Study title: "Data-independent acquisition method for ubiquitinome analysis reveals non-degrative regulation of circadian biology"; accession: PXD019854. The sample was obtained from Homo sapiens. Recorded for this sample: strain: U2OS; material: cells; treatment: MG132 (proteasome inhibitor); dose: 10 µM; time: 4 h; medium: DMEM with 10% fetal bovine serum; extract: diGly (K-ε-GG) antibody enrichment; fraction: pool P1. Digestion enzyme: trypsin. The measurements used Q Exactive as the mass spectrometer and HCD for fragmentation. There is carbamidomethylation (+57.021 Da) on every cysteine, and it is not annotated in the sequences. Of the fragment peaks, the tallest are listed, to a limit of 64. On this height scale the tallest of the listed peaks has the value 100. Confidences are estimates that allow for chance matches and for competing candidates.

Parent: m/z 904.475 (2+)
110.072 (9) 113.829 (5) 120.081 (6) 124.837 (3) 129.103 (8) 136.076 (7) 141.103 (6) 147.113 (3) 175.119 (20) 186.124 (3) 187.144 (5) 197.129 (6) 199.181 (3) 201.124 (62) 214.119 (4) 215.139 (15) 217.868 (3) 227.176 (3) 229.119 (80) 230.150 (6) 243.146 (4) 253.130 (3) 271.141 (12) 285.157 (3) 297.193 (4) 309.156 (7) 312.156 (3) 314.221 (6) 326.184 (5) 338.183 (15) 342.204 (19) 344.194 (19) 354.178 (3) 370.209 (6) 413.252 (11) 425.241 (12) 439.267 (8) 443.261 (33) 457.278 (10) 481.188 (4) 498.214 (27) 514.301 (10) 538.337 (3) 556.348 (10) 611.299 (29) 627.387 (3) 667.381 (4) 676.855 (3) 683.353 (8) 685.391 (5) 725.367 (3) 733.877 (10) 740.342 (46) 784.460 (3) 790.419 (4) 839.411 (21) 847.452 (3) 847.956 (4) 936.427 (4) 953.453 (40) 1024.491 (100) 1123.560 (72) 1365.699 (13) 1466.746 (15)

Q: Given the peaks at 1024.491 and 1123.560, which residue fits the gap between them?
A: Measured gap 99.069 versus residue mass 99.068: a match to valine (V).

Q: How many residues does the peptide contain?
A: A total of 14 residues.

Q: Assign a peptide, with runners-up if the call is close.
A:
1. DIITK[+114.0429]VANVELCYR (near certain)

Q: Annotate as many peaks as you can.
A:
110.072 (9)[unknown] 113.829 (5)[unknown] 120.081 (6)[unknown] 124.837 (3)[unknown] 129.103 (8)[unknown] 136.076 (7)[imm Y] 141.103 (6)[unknown] 147.113 (3)[unknown] 175.119 (20)[y1] 186.124 (3)[int NV-CO] 187.144 (5)[int IT-CO] 197.129 (6)[int IT-H2O] 199.181 (3)[int II-CO] 201.124 (62)[a2] 214.119 (4)[int NV] 215.139 (15)[int IT] 217.868 (3)[unknown] 227.176 (3)[int II] 229.119 (80)[b2] 230.150 (6)[unknown] 243.146 (4)[unknown] 253.130 (3)[unknown] 271.141 (12)[unknown] 285.157 (3)[int VAN] 297.193 (4)[unknown] 309.156 (7)[unknown] 312.156 (3)[unknown] 314.221 (6)[unknown] 326.184 (5)[int TK[+114.0429]-H2O] 338.183 (15)[y2] 342.204 (19)[b3] 344.194 (19)[int TK[+114.0429]] 354.178 (3)[unknown] 370.209 (6)[unknown] 413.252 (11)[int K[+114.0429]VA] 425.241 (12)[b4-H2O] 439.267 (8)[int ITK[+114.0429]-H2O] 443.261 (33)[int TK[+114.0429]V] 457.278 (10)[int ITK[+114.0429]] 481.188 (4)[y3-NH3] 498.214 (27)[y3] 514.301 (10)[int TK[+114.0429]VA] 538.337 (3)[unknown] 556.348 (10)[int ITK[+114.0429]V] 611.299 (29)[y4] 627.387 (3)[unknown] 667.381 (4)[b5-H2O] 676.855 (3)[unknown] 683.353 (8)[y10^2+] 685.391 (5)[b5] 725.367 (3)[y11-NH3^2+] 733.877 (10)[y11^2+] 740.342 (46)[y5] 784.460 (3)[b6] 790.419 (4)[y12^2+] 839.411 (21)[y6] 847.452 (3)[unknown] 847.956 (4)[unknown] 936.427 (4)[y7-NH3] 953.453 (40)[y7] 1024.491 (100)[y8] 1123.560 (72)[y9] 1365.699 (13)[y10] 1466.746 (15)[y11]